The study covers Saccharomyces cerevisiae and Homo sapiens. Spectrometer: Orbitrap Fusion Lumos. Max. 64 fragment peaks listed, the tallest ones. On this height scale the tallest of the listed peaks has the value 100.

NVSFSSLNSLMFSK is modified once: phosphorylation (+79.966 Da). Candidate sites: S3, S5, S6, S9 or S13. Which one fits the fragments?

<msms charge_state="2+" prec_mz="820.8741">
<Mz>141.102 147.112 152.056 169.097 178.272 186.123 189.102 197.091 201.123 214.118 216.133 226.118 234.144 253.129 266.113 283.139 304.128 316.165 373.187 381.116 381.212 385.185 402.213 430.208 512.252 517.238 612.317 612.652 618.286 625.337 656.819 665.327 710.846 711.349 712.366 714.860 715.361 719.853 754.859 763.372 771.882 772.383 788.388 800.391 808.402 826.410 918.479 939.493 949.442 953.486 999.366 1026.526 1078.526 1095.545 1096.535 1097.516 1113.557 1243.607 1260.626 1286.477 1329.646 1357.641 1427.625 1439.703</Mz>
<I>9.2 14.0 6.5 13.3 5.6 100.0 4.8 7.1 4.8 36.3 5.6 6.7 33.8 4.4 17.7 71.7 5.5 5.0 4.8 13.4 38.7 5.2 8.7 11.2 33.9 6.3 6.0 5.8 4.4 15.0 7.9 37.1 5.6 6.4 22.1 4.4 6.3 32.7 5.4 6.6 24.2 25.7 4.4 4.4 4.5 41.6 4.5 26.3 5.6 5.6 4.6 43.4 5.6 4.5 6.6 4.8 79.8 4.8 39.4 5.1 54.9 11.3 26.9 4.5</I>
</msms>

The modification lies on S3, hence NVS[Phospho]FSSLNSLMFSK. The modification must be on S3, not on S5, to fit b3 at 381.116, y10 at 1113.557 and y11 at 1260.626. The ion evidence from y9 at 1026.526, y10 at 1113.557 and y11 at 1260.626 matches a modified S3 and not a modification on S6. Placement on S3 fits y7 at 826.410, y9 at 1026.526 and y10 at 1113.557; placement on S9 does not.

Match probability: 99%
Explained peaks: [(147.112, "y1"), (234.144, "y2"), (381.212, "y3"), (512.252, "y4"), (625.337, "y5"), (712.366, "y6"), (826.410, "y7"), (939.493, "y8"), (1026.526, "y9"), (1113.557, "y10"), (1260.626, "y11"), (1427.625, "y12"), (214.118, "b2"), (381.116, "b3"), (216.133, "y2-H2O"), (808.402, "y7-H2O"), (1095.545, "y10-H2O"), (1096.535, "y10-NH3"), (1243.607, "y11-NH3"), (1329.646, "y12-H3PO4"), (665.327, "y12-H3PO4++"), (714.860, "y13-H3PO4++"), (197.091, "b2-NH3"), (283.139, "b3-H3PO4"), (430.208, "b4-H3PO4"), (517.238, "b5-H3PO4"), (186.123, "a2"), (771.882, "parent-H3PO4++"), (201.123, "internal SL"), (715.361, "y13-H3PO4++ isotope"), (772.383, "parent-H3PO4++ isotope")]